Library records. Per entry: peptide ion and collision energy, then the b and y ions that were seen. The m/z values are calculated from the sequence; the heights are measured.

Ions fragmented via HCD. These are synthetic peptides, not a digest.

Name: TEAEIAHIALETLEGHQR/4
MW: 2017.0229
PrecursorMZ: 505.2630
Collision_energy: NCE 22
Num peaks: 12
231.098 23 b2
492.264 4 y13³⁺
497.258 4 y4
529.958 6 y14³⁺
572.972 6 y15³⁺
577.302 4 y10²⁺
596.651 100 y16³⁺
626.300 4 y5
633.844 2 y11²⁺
639.666 11 y17³⁺
640.330 6 b12²⁺
702.373 4 y12²⁺

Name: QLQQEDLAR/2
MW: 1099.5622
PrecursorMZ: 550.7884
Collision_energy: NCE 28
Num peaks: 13
175.119 21 y1
242.150 33 b2
246.156 36 y2
359.240 32 y3
366.188 6 y6²⁺
370.208 21 b3
430.217 20 y7²⁺
474.267 48 y4
486.759 5 y8²⁺
603.310 71 y5
731.368 100 y6
859.427 92 y7
972.511 9 y8

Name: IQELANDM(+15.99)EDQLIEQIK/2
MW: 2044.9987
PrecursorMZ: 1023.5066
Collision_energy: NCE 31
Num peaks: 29
147.113 12 y1
242.150 76 b2
260.197 17 y2
371.193 100 b3
388.255 17 y3
484.277 16 b4
517.298 55 y4
555.314 6 b5
630.382 28 y5
669.357 2 b6
743.466 15 y6
746.353 3 y12²⁺
784.384 2 b7
838.414 1 y14²⁺
871.525 15 y7
986.552 16 y8
1060.462 1 b9
1115.594 13 y9
1175.489 4 b10
1262.630 12 y10
1303.547 3 b11
1377.657 13 y11
1416.631 3 b12
1491.700 19 y12
1562.737 18 y13
1658.758 1 b14
1675.821 5 y14
1786.816 2 b15
1804.863 4 y15

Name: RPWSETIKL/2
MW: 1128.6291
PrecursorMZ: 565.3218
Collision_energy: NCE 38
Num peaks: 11
132.102 7 y1
254.161 7 b2
260.197 44 y2
379.185 3 b6²⁺
440.240 5 b3
499.775 2 b8²⁺
527.273 8 b4
656.315 51 b5
757.363 100 b6
870.447 56 b7
998.542 8 b8

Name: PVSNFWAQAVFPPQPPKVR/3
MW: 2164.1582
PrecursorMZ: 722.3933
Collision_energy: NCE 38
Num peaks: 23
175.119 15 y1
197.128 10 b2
274.187 1 y2
284.160 7 b3
298.698 7 y5²⁺
398.203 9 b4
411.253 12 y7²⁺
459.780 43 y8²⁺
499.335 9 y4
545.272 21 b5
596.388 66 y5
724.446 7 y6
731.351 13 b6
802.388 11 b7
821.499 71 y7
918.552 100 y8
930.447 12 b8
1001.484 15 b9
1065.620 27 y9
1100.552 3 b10
1164.689 7 y10
1235.726 4 y11
1434.822 2 y13

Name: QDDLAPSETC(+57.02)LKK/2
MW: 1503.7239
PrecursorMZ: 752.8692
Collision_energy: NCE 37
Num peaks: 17
147.113 10 y1
244.093 13 b2
275.208 8 y2
359.120 38 b3
388.292 5 y3
472.204 8 b4
481.752 9 y8²⁺
543.241 2 b5
548.323 8 y4
649.370 15 y5
778.413 5 y6
865.445 14 y7
962.498 100 y8
1033.535 25 y9
1146.619 4 y10
1261.646 4 y11
1376.673 1 y12

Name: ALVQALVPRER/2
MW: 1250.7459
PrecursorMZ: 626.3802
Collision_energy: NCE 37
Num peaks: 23
175.119 48 y1
185.128 100 b2
284.197 25 b3
304.162 8 y2
328.696 5 y5²⁺
385.238 6 y6²⁺
412.255 19 b4
420.756 10 y7²⁺
460.263 1 y3
483.293 21 b5
484.785 38 y8²⁺
534.320 65 y9²⁺
557.315 43 y4
590.862 17 y10²⁺
596.377 11 b6
656.384 22 y5
695.445 2 b7
769.468 29 y6
840.505 40 y7
948.599 3 b9
968.564 29 y8
1067.632 10 y9
1077.641 9 b10

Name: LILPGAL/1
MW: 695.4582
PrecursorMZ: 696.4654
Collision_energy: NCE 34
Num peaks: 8
132.102 1 y1
203.139 3 y2
227.175 13 b2
260.160 3 y3
340.259 3 b3
357.213 100 y4
470.297 18 y5
565.371 3 b6

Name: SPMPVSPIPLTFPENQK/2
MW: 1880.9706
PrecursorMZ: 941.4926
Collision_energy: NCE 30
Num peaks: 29
147.113 4 y1
185.092 34 b2
275.171 3 y2
316.133 15 b3
389.214 14 y3
413.185 13 b4
512.254 18 b5
518.257 4 y4
537.285 14 y9²⁺
593.827 1 y10²⁺
599.286 14 b6
615.310 100 y5
685.869 7 y12²⁺
696.339 2 b7
762.378 27 y6
783.930 14 y14²⁺
809.423 11 b8
849.450 2 y15²⁺
863.426 21 y7
976.510 4 y8
1019.559 2 b10
1073.563 100 y9
1120.607 2 b11
1186.647 5 y10
1267.676 4 b12
1283.699 42 y11
1370.731 23 y12
1469.800 5 y13
1566.853 13 y14

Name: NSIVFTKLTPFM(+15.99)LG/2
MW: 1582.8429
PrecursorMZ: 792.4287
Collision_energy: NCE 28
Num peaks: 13
189.123 19 y2
202.082 18 b2
315.166 100 b3
336.159 26 y3
414.235 38 b4
580.280 91 y5
681.328 17 y6
698.371 13 b12²⁺
1004.578 60 b9
1023.554 31 y9
1170.623 74 y10
1248.699 13 b11
1269.691 62 y11

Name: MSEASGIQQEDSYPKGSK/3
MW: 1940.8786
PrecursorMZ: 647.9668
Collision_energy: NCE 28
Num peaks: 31
147.113 2 y1
219.080 28 b2
234.145 2 y2
291.166 12 y3
348.122 13 b3
383.708 2 y7²⁺
419.159 9 b4
419.261 2 y4
441.222 3 y8²⁺
505.743 2 y9²⁺
506.192 2 b5
516.314 36 y5
563.213 4 b6
569.772 5 y10²⁺
633.802 17 y11²⁺
676.297 4 b7
679.377 6 y6
690.344 7 y12²⁺
718.854 32 y13²⁺
762.370 67 y14²⁺
766.409 14 y7
797.889 58 y15²⁺
804.356 2 b8
862.410 61 y16²⁺
881.436 17 y8
898.394 2 b17²⁺
905.926 100 y17²⁺
1010.479 16 y9
1138.537 16 y10
1266.596 11 y11
1436.702 2 y13

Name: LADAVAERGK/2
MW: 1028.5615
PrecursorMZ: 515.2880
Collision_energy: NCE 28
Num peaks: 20
147.113 3 y1
185.128 49 b2
204.134 4 y2
300.155 55 b3
330.195 5 y6²⁺
360.235 10 y3
365.714 17 y7²⁺
371.193 40 b4
423.227 73 y8²⁺
458.746 58 y9²⁺
470.261 14 b5
489.278 20 y4
541.298 2 b6
560.315 100 y5
659.383 47 y6
730.421 26 y7
826.442 2 b8
845.448 60 y8
883.463 1 b9
916.485 16 y9